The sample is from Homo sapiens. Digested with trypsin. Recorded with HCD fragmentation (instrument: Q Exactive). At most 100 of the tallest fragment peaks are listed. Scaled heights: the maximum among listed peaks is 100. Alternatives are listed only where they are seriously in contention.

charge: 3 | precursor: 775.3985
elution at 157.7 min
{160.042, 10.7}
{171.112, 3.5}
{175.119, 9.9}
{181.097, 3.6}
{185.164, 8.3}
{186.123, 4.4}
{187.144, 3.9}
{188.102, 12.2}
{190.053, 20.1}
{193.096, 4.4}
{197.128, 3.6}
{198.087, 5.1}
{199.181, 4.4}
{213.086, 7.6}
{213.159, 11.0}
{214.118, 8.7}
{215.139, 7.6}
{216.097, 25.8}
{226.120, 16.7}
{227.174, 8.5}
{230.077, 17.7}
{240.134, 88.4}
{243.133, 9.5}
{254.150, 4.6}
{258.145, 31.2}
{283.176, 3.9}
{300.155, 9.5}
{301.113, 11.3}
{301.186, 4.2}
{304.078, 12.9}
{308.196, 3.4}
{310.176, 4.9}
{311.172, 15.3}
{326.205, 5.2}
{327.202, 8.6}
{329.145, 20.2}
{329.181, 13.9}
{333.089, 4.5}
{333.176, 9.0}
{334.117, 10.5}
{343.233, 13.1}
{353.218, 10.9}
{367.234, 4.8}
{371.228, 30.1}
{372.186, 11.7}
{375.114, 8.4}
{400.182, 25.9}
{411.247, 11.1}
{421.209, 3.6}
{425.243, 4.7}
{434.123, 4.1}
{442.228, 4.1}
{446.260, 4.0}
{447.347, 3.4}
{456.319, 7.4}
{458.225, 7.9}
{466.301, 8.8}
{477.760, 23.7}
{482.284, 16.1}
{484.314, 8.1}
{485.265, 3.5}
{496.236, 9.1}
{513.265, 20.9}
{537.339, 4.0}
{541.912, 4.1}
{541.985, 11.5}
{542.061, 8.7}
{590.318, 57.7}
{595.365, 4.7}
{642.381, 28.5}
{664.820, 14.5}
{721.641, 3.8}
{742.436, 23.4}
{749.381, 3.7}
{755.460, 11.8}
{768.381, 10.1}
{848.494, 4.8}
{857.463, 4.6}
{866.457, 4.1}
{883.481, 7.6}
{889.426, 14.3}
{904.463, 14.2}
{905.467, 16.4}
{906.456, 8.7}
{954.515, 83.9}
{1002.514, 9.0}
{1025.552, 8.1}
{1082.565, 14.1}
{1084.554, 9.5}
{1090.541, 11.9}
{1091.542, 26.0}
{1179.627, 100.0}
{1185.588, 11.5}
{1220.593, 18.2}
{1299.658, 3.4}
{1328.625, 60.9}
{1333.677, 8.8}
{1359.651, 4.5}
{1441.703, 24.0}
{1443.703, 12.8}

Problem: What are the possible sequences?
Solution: GTVLLADNVIC[Methylthio]PGAPDFLAHVR
Match confidence: 0.99

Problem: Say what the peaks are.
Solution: 175.119 is y1, 185.164 is internal VL-CO, 186.123 is internal NV-CO, 199.181 is internal LL-CO, 213.086 is internal PD, 213.159 is internal VL, 214.118 is internal NV, 226.120 is internal PGA, 227.174 is internal LL, 230.077 is internal DN, 240.134 is b3-H2O, 258.145 is b3, 300.155 is internal LAD, 301.113 is internal ADN, 304.078 is internal C[Methylthio]PG, 327.202 is internal NVI, 329.145 is internal DNV, 343.233 is a4, 353.218 is b4-H2O, 371.228 is b4, 375.114 is internal C[Methylthio]PGA, 400.182 is internal ADNV, 411.247 is y3, 442.228 is internal DNVI, 456.319 is a5, 466.301 is b5-H2O, 477.760 is y8++, 482.284 is y4, 484.314 is b5, 537.339 is b6-H2O, 590.318 is y11++, 595.365 is y5, 664.820 is y12++, 742.436 is y6, 857.463 is y7, 866.457 is b9-NH3, 883.481 is b9, 954.515 is y8, 1025.552 is y9, 1082.565 is y10, 1179.627 is y11, 1328.625 is y12, 1441.703 is y13